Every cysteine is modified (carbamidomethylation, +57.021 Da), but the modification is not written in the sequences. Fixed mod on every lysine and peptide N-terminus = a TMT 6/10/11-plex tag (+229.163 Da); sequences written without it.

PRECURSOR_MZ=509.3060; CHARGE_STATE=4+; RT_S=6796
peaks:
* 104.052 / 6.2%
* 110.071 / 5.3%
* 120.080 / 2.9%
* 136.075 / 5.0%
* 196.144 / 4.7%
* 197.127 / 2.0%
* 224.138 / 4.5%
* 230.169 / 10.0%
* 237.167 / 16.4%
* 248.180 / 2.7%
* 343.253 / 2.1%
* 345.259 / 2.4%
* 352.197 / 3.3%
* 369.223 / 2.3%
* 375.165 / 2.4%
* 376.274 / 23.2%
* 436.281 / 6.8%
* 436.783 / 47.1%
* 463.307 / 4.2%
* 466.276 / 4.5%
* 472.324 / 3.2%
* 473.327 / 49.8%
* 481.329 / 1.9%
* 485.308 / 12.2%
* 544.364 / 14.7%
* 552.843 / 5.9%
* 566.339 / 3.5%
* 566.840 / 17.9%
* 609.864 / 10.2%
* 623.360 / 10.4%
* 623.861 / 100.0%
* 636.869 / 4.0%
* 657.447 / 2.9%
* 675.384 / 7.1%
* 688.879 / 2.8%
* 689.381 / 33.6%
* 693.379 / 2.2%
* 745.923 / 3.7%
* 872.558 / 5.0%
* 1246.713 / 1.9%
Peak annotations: 104.052: imm(M), 136.075: imm(Y), 230.169: whole tag, 237.167: y2++, 375.165: int(PYN), 376.274: y1, 436.783: b4++, 473.327: y2, 485.308: b5++, 544.364: y3, 566.840: b6++, 623.861: b7++, 657.447: y4, 689.381: b8++, 745.923: b9++, 872.558: b4, 1246.713: b7
Assignment: KGLDPYNMLAPK (confident)
Mods: only the fixed ones; Molecular formula: C85[13C]12H159N18[15N]3O23S; Precursor error: -0.2 ppm; Bond coverage: 8 of 11; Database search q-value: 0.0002; Protein: Cytochrome c oxidase subunit 5B, mitochondrial (COX5B, A0ABI7XUB4); Position in protein: 57-68; Taxon: Felis catus; Order taken from the database: K1-D4

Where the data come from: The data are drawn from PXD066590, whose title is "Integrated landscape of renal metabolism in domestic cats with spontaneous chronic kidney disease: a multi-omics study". Sample organism: Felis catus. Experimental condition: material: kidney cortex. Enzyme used for proteolysis: trypsin. The data come from Orbitrap Fusion Lumos.